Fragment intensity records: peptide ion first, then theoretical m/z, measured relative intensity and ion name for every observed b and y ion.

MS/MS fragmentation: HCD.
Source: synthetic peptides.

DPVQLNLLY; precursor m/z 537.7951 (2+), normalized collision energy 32
<peaks>
182.081 / 100 "y1+"
295.165 / 14 "y2+"
312.155 / 9 "b3+"
408.249 / 13 "y3+"
440.214 / 24 "b4+"
553.298 / 23 "b5+"
667.341 / 65 "b6+"
780.425 / 83 "b7+"
893.509 / 10 "b8+"
</peaks>

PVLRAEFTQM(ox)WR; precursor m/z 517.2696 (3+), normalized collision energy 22
<peaks>
175.119 / 2 "y1+"
197.128 / 16 "b2+"
233.660 / 2 "b4++"
254.620 / 1 "y3++"
269.179 / 1 "b5++"
310.213 / 1 "b3+"
318.650 / 3 "y4++"
333.700 / 9 "b6++"
361.198 / 5 "y2+"
369.174 / 9 "y5++"
407.235 / 13 "b7++"
442.708 / 3 "y6++"
457.758 / 13 "b8++"
508.234 / 12 "y3+"
521.788 / 8 "b9++"
595.305 / 5 "b10++"
620.798 / 4 "y9++"
636.292 / 16 "y4+"
666.393 / 6 "b6+"
677.340 / 100 "y10++"
726.874 / 43 "y11++"
737.340 / 9 "y5+"
813.462 / 8 "b7+"
884.408 / 3 "y6+"
914.509 / 3 "b8+"
1042.568 / 1 "b9+"
</peaks>

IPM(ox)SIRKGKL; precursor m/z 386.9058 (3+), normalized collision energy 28
<peaks>
132.102 / 2 "y1+"
211.144 / 1 "b2+"
260.197 / 1 "y2+"
301.211 / 1 "y5++"
317.218 / 1 "y3+"
357.753 / 1 "y6++"
401.269 / 3 "y7++"
445.212 / 1 "b4+"
445.313 / 1 "y4+"
450.260 / 1 "b8++"
474.787 / 13 "y8++"
514.308 / 5 "b9++"
523.313 / 100 "y9++"
601.414 / 1 "y5+"
714.498 / 1 "y6+"
801.531 / 11 "y7+"
948.566 / 3 "y8+"
</peaks>

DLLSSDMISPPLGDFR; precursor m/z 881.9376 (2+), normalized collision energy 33
<peaks>
175.119 / 6 "y1+"
229.118 / 40 "b2+"
322.187 / 50 "y2+"
342.202 / 20 "b3+"
429.234 / 9 "b4+"
437.214 / 2 "y3+"
494.236 / 6 "y4+"
516.266 / 2 "b5+"
607.320 / 2 "y5+"
631.293 / 10 "b6+"
704.373 / 9 "y6+"
762.334 / 10 "b7+"
801.425 / 100 "y7+"
875.418 / 2 "b8+"
888.457 / 91 "y8+"
962.450 / 1 "b9+"
1001.541 / 36 "y9+"
1132.582 / 18 "y10+"
1247.609 / 12 "y11+"
1334.641 / 15 "y12+"
1421.673 / 20 "y13+"
1534.757 / 1 "y14+"
</peaks>

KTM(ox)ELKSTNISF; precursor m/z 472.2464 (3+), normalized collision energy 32
<peaks>
166.086 / 100 "y1+"
230.150 / 3 "b2+"
253.118 / 41 "y2+"
377.185 / 4 "b3+"
468.247 / 3 "b8++"
506.228 / 9 "b4+"
525.268 / 18 "b9++"
581.810 / 5 "b10++"
619.312 / 28 "b5+"
625.326 / 3 "b11++"
747.407 / 5 "b6+"
834.439 / 4 "b7+"
</peaks>

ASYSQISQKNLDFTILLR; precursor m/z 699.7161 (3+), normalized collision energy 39
<peaks>
159.076 / 21 "b2+"
175.119 / 57 "y1+"
288.203 / 17 "y2+"
322.140 / 4 "b3+"
401.287 / 39 "y3+"
409.172 / 9 "b4+"
514.371 / 33 "y4+"
537.230 / 4 "b5+"
615.419 / 56 "y5+"
616.872 / 7 "y10++"
650.314 / 4 "b6+"
724.417 / 5 "y12++"
762.487 / 100 "y6+"
780.959 / 4 "y13++"
865.405 / 2 "b8+"
877.514 / 81 "y7+"
888.504 / 6 "y15++"
990.598 / 44 "y8+"
1104.641 / 58 "y9+"
1107.543 / 4 "b10+"
1232.736 / 27 "y10+"
1360.795 / 7 "y11+"
1447.827 / 20 "y12+"
1560.911 / 2 "y13+"
</peaks>

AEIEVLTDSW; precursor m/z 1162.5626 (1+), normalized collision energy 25
<peaks>
201.087 / 6 "b2+"
292.129 / 5 "y2+"
314.171 / 14 "b3+"
407.156 / 3 "y3+"
443.214 / 43 "b4+"
508.204 / 9 "y4+"
542.282 / 100 "b5+"
621.288 / 30 "y5+"
655.366 / 52 "b6+"
720.356 / 16 "y6+"
756.414 / 25 "b7+"
849.399 / 6 "y7+"
871.441 / 16 "b8+"
958.473 / 29 "b9+"
962.483 / 2 "y8+"
</peaks>

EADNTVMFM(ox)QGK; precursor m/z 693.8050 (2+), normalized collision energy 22
<peaks>
147.113 / 2 "y1+"
201.087 / 6 "b2+"
204.134 / 10 "y2+"
316.114 / 4 "b3+"
332.193 / 10 "y3+"
430.157 / 4 "b4+"
479.228 / 22 "y4+"
479.230 / 22 "y8++"
531.205 / 15 "b5+"
536.252 / 2 "y9++"
593.765 / 5 "y10++"
626.297 / 41 "y5+"
629.284 / 2 "y11++"
630.273 / 12 "b6+"
757.337 / 100 "y6+"
761.313 / 5 "b7+"
856.406 / 47 "y7+"
908.382 / 2 "b8+"
957.453 / 16 "y8+"
1055.417 / 2 "b9+"
1071.496 / 8 "y9+"
1183.476 / 2 "b10+"
1186.523 / 12 "y10+"
1240.497 / 1 "b11+"
</peaks>

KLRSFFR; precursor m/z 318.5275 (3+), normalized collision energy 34
<peaks>
175.119 / 72 "y1+"
322.187 / 11 "y2+"
356.698 / 15 "y5++"
413.240 / 100 "y6++"
469.256 / 5 "y3+"
556.288 / 17 "y4+"
</peaks>

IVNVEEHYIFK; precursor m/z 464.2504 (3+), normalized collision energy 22
<peaks>
147.113 / 2 "y1+"
213.160 / 16 "b2+"
294.181 / 3 "y2+"
327.203 / 2 "b3+"
354.197 / 1 "y5++"
407.265 / 1 "y3+"
418.719 / 1 "y6++"
426.271 / 1 "b4+"
483.240 / 3 "y7++"
492.743 / 1 "b8++"
532.774 / 8 "y8++"
570.329 / 2 "y4+"
589.796 / 100 "y9++"
639.330 / 45 "y10++"
707.388 / 2 "y5+"
836.430 / 3 "y6+"
965.473 / 9 "y7+"
984.479 / 1 "b8+"
1064.541 / 1 "y8+"
</peaks>

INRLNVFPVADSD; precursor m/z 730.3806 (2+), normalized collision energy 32
<peaks>
134.045 / 5 "y1+"
221.077 / 35 "y2+"
228.134 / 2 "b2+"
336.104 / 4 "y3+"
355.719 / 2 "b6++"
384.235 / 4 "b3+"
407.141 / 7 "y4+"
429.253 / 5 "b7++"
477.780 / 11 "b8++"
497.319 / 3 "b4+"
506.209 / 2 "y5+"
527.314 / 2 "b9++"
562.832 / 1 "b10++"
603.262 / 41 "y6+"
611.362 / 9 "b5+"
673.839 / 3 "y12++"
710.431 / 32 "b6+"
750.330 / 10 "y7+"
857.499 / 100 "b7+"
954.552 / 2 "b8+"
1053.620 / 27 "b9+"
1124.657 / 14 "b10+"
1232.627 / 1 "y11+"
1239.684 / 13 "b11+"
1346.670 / 1 "y12+"
</peaks>

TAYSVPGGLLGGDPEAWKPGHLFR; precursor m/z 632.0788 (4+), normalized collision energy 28
<peaks>
173.092 / 10 "b2+"
175.119 / 4 "y1+"
322.187 / 2 "y2+"
336.155 / 3 "b3+"
423.187 / 2 "b4+"
446.575 / 10 "y11+++"
522.256 / 5 "b5+"
556.312 / 3 "y9++"
560.627 / 11 "y15+++"
620.833 / 4 "y10++"
668.687 / 41 "y19+++"
669.359 / 68 "y11++"
701.709 / 3 "y20+++"
726.405 / 16 "y6+"
726.873 / 4 "y12++"
733.352 / 13 "b8+"
755.383 / 21 "y13++"
783.894 / 100 "y14++"
784.399 / 86 "b23+++"
840.436 / 31 "y15++"
846.436 / 22 "b9+"
854.500 / 4 "y7+"
1002.526 / 9 "y19++"
</peaks>